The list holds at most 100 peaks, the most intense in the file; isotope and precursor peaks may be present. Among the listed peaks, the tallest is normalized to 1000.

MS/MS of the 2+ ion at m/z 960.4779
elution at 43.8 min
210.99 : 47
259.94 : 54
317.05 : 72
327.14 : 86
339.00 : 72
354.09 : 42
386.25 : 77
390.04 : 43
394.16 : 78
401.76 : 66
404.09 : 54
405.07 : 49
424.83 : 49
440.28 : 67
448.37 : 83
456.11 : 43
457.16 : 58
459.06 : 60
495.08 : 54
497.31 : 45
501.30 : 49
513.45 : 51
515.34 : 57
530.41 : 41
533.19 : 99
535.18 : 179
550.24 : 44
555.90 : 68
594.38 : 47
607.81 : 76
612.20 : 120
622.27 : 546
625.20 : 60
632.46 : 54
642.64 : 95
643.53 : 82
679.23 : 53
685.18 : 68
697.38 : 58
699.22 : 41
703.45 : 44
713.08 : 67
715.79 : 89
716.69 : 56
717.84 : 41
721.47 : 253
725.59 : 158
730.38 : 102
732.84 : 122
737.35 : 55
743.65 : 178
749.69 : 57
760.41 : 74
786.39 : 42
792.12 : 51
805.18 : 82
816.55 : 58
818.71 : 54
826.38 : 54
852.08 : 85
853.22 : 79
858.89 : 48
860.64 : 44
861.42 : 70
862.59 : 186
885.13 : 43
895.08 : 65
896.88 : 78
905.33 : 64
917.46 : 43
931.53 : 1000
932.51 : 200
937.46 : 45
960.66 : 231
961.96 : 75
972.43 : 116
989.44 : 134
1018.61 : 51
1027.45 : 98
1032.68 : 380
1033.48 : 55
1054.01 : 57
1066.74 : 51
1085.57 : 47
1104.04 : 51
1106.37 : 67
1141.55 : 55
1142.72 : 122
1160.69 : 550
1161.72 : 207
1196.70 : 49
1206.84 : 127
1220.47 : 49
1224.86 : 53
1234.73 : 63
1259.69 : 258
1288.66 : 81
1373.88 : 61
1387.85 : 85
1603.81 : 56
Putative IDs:
1. MQGSEQVQTPIVSSTTAR - 99%
Modifications: none; Calculated monoisotopic mass: 1918.9418 Da; Error: -0.3 ppm
Assignments: y9 = 931.53, y11 = 1160.69, y6 = 622.27, y10 = 1032.68, y12 = 1259.69, y7 = 721.47, y11 13C = 1161.72, y9 13C = 932.51, y5 = 535.18, b9 = 989.44, b9-NH3 = 972.43, b5 = 533.19, y13 = 1387.85, y4 = 448.37, b4-H2O = 386.25, b7 = 760.41, b3 = 317.05, y17^2 = 895.08, y8-H2O = 816.55, b5-H2O = 515.34, y15 = 1603.81, b4 = 404.09, y7-H2O = 703.45

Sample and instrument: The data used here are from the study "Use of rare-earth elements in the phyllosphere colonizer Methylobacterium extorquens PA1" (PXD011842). The sample originates from Methylorubrum extorquens PA1. The sample: strain: PA1; material: bacterial cells. Peptides were produced with trypsin as the protease. Peptides were fragmented with HCD and the spectra were recorded on Orbitrap Fusion. Low-resolution MS/MS; allow 0.5 m/z on fragment masses.